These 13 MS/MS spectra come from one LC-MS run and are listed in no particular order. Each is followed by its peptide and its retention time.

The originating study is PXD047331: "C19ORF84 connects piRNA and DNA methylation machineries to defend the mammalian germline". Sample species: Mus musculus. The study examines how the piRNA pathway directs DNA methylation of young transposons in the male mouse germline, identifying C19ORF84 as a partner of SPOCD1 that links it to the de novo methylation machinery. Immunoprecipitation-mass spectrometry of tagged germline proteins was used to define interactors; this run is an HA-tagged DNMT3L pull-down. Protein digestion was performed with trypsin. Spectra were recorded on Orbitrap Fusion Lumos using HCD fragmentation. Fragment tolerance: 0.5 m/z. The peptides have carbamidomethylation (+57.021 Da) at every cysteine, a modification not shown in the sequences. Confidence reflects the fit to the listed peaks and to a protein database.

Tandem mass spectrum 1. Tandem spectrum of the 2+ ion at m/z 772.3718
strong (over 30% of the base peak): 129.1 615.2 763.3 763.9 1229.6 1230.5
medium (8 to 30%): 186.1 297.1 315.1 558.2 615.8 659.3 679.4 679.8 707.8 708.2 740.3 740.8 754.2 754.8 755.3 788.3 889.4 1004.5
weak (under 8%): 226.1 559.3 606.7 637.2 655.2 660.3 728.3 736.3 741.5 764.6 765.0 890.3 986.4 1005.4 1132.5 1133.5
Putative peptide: EGKPQDTETPGQTR [99%]
Annotated peaks: precursor-H2O++ (763.3) | y11 (1229.6) | y11 isotope (1230.5) | y11++ (615.2) | y8 (889.4) | y5 (558.2) | y9 (1004.5) | b3-H2O (297.1) | y6 (659.3) | y13++ (708.2) | y12++ (679.4) | b3 (315.1) | y7 (788.3) | b6 (655.2) | b6-H2O (637.2) | a7 (728.3) | y10 (1132.5) | y9 isotope (1005.4) | y8 isotope (890.3) | y6 isotope (660.3) | y5 isotope (559.3)
tR = 42.5 min

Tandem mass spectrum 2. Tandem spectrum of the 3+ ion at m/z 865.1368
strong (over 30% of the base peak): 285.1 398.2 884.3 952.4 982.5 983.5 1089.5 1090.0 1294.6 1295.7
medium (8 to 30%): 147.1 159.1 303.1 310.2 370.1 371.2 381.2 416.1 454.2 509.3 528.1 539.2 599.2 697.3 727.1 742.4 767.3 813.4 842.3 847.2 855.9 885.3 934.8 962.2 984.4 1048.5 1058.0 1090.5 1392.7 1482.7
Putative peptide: SAGSLPLVSVSLSTPLTVADVAPHM[Oxidation]K [99%]
Annotated peaks: y21++ (1090.0) | y12 (1294.6) | y12 isotope (1295.7) | y9 (983.5) | y8 (884.3) | b5-H2O (398.2) | b4-H2O (285.1) | b5 (416.1) | y1 (147.1) | y7 (813.4) | y18++ (934.8) | a8 (697.3) | y5 (599.2) | b18++ (855.9) | y14 (1482.7) | y4 (528.1) | y8 isotope (885.3) | b4 (303.1) | y16++ (842.3) | b2 (159.1)
tR = 134.1 min

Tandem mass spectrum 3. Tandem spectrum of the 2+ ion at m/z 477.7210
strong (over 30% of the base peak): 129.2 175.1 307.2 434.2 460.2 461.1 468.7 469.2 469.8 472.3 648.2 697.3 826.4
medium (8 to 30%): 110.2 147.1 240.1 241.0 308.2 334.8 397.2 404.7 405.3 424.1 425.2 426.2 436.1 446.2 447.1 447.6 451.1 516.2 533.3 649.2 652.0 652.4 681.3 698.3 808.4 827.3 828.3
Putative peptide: KEFGADCK [99%]
Annotated peaks: y1-H2O (129.2) | y2 (307.2) | y6 (697.3) | b6 (648.2) | y7 (826.4) | precursor-H2O++ (468.7) | y1 (147.1) | b2-H2O (240.1) | b3 (405.3) | y7 isotope (827.3) | y6 isotope (698.3) | b6 isotope (649.2) | b5 (533.3) | b7++ or y7-H2O++ (404.7) | b7 (808.4) | b5-NH3 (516.2)
tR = 37.5 min

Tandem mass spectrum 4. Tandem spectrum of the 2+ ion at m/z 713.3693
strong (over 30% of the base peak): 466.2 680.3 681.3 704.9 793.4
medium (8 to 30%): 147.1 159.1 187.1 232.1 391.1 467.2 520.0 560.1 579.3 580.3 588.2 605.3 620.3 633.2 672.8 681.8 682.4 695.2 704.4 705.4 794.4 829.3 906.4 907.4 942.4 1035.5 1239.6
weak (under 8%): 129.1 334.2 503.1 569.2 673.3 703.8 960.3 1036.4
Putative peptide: WGM[Oxidation]ELLTLPHGR [99%]
Annotated peaks: y4 (466.2) | y6 (680.3) | y7 (793.4) | y6 isotope (681.3) | y8 (906.4) | y7 isotope (794.4) | y5 (579.3) | y11 (1239.6) | y4 isotope (467.2) | y9 (1035.5) | precursor-H2O++ (704.4) | y11++ (620.3) | b5 (633.2) | y8 isotope (907.4) | y2 (232.1) | a5 (605.3) | b3 (391.1) | b4 (520.0) | y5 isotope (580.3) | b7-H2O (829.3) | b8-H2O (942.4) | y9 isotope (1036.4) | b8 (960.3) | b4-NH3 (503.1)
tR = 98.9 min

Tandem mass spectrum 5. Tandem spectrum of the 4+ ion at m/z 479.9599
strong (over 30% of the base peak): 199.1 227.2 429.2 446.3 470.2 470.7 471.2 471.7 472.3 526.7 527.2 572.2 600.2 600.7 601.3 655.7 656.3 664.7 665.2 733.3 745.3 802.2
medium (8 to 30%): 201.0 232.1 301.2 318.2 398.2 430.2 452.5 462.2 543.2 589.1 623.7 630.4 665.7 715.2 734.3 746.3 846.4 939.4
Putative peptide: KGDQCEFLHEYDM[Oxidation]TK [99%]
Annotated peaks: y9++ (600.2) | y7++ (470.7) | b4 (429.2) | y10++ (664.7) | y8++ (526.7) | y6 (802.2) | b5 (589.1) | b3 (301.2) | y7 (939.4)
tR = 69.8 min

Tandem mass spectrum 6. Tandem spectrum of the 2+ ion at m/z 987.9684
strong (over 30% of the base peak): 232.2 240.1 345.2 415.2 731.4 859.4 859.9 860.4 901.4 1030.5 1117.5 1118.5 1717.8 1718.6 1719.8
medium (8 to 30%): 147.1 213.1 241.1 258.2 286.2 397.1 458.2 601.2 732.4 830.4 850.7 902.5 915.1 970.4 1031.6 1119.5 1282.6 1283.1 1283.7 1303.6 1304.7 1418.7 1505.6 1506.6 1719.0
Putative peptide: EQPDSDWSEAVCLLIGR [99%]
Annotated peaks: y15++ (859.9) | y10 (1117.5) | y6 (731.4) | y15 isotope (1718.6) | y8 (901.4) | y2 (232.2) | y15 (1717.8) | y10 isotope (1118.5) | b2-H2O (240.1) | y3 (345.2) | y9 (1030.5) | y11 (1303.6) | y4 (458.2) | y6 isotope (732.4) | y13 (1505.6) | y7 (830.4) | y11 isotope (1304.7) | y9 isotope (1031.6) | b2 (258.2) | y12 (1418.7) | y13 isotope (1506.6) | y8 isotope (902.5)
tR = 156.7 min

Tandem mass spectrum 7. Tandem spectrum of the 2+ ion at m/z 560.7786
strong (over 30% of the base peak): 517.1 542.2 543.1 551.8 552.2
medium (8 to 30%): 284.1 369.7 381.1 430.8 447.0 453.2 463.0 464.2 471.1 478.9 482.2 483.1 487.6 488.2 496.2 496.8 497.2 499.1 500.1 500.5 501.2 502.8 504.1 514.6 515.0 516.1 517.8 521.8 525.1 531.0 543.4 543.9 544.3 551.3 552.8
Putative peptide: HGSSQDKPHK [90%]
Annotated peaks: precursor-H2O++ (551.8) | b5 (497.2) | y3 (381.1) | y2 (284.1)
tR = 25.2 min

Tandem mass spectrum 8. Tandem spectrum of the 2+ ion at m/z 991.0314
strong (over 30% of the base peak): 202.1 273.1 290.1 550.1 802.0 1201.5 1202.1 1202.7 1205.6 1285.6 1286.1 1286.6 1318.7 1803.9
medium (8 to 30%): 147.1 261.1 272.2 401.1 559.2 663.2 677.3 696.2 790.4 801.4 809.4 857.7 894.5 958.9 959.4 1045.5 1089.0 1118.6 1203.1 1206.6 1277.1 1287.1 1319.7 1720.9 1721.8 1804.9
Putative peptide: IM[Oxidation]CEILSSLQIGNFLVK [99%]
Annotated peaks: b11-H2O (1286.6) | y11 (1205.6) | y12 (1318.7) | b4 (550.1) | y10 (1118.6) | b5 (663.2) | y1 (147.1) | y6 (677.3) | y12 isotope (1319.7) | y11 isotope (1206.6) | b9-H2O (1045.5) | y15 (1720.9) | y15 isotope (1721.8) | y7 (790.4) | b2 (261.1)
tR = 150.0 min

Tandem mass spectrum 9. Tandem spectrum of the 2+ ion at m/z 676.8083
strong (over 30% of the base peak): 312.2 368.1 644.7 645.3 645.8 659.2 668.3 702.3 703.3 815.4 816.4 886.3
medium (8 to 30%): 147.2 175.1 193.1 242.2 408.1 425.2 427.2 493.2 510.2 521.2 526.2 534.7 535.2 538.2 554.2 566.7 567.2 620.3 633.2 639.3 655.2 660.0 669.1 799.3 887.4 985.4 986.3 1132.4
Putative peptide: GYM[Oxidation]VSCLVDHR [99%]
Annotated peaks: y7 (886.3) | b3 (368.1) | y2 (312.2) | y8 (985.4) | y9++ (566.7) | y3 (427.2) | y7 isotope (887.4) | y8 isotope (986.3) | y5 (639.3) | y4 (526.2) | y6 (799.3) | y9 (1132.4) | b5 (554.2) | y1 (175.1) | y8++ (493.2) | a2 (193.1)
tR = 74.0 min

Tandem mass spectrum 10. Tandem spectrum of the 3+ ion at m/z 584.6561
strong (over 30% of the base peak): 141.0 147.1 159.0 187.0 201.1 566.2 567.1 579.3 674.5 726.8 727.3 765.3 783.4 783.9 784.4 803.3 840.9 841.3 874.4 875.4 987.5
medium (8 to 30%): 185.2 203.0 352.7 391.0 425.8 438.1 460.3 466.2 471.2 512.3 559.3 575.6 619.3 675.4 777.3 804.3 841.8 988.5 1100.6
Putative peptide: ADLSQHILAEDVTVLK [99%]
Annotated peaks: y14++ (783.4) | y13++ (727.3) | y1 (147.1) | y6 or y12-H2O++ (674.5) | y8 (874.4) | y15++ (841.3) | y9 (987.5) | b2 (187.0) | a2 (159.0) | b7 (765.3) | y7 (803.3) | y8 isotope (875.4) | y11++ (619.3) | y9 isotope (988.5) | y4 (460.3) | y5 (559.3) | y7 isotope (804.3) | b9-H2O++ (466.2) | y8++ (438.1) | y10 (1100.6)
tR = 109.9 min

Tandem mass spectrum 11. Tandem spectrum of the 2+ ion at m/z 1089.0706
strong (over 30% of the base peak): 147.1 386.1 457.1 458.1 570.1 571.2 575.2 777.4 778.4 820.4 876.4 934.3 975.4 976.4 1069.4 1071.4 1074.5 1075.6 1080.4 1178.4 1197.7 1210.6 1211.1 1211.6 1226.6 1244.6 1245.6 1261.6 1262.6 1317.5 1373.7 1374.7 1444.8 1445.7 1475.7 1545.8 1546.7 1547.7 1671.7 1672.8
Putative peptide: ASSLGSETAEGIVVVTTWIEK [99%]
Annotated peaks: y11 (1244.6) | y9 (1074.5) | y14 (1545.8) | y12 (1373.7) | y13 (1444.8) | y6 (777.4) | y8 (975.4) | y12 isotope (1374.7) | y13 isotope (1445.7) | y11 isotope (1245.6) | y1 (147.1) | y7 (876.4) | y9 isotope (1075.6) | y8 isotope (976.4) | y4 (575.2) | y14 isotope (1546.7)
tR = 150.3 min

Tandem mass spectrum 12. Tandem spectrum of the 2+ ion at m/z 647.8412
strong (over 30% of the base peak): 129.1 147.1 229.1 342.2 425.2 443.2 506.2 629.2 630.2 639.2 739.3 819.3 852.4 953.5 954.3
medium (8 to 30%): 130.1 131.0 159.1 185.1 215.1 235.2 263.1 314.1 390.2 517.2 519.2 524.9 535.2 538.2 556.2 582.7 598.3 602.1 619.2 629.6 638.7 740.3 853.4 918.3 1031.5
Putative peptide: [Acetyl]-ADLTLCAFLTK [99%]
Annotated peaks: y1 (147.1) | y8 (953.5) | y7 (852.4) | y6 (739.3) | b4-H2O (425.2) | b2 (229.1) | y8 isotope (954.3) | precursor-H2O++ (639.2) | b4 (443.2) | y1-H2O (129.1) | b3 (342.2) | y6 isotope (740.3) | y7 isotope (853.4) | b5-H2O (538.2) | a3 (314.1) | b5 (556.2) | y9-H2O++ (524.9)
tR = 161.6 min

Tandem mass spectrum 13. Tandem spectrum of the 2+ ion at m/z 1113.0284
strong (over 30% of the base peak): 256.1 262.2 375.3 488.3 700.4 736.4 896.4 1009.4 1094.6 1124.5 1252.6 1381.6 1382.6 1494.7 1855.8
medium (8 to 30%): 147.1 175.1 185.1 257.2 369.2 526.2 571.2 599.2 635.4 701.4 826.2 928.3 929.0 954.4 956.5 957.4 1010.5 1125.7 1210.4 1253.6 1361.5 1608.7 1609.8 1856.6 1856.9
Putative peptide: EVSDGENLEQDLCTFLISR [99%]
Annotated peaks: y11 (1381.6) | y10 (1252.6) | y2 (262.2) | y9 (1124.5) | y7 (896.4) | y4 (488.3) | y11 isotope (1382.6) | y8 (1009.4) | y6 (736.4) | y3 (375.3) | y12 (1494.7) | y13 (1608.7) | y1 (175.1) | b9-NH3 (956.5) | y10 isotope (1253.6) | y13 isotope (1609.8) | b8-H2O (826.2) | y5 (635.4) | b9-NH3 isotope (957.4) | b6-H2O (599.2) | y9 isotope (1125.7) | y8 isotope (1010.5)
tR = 154.1 min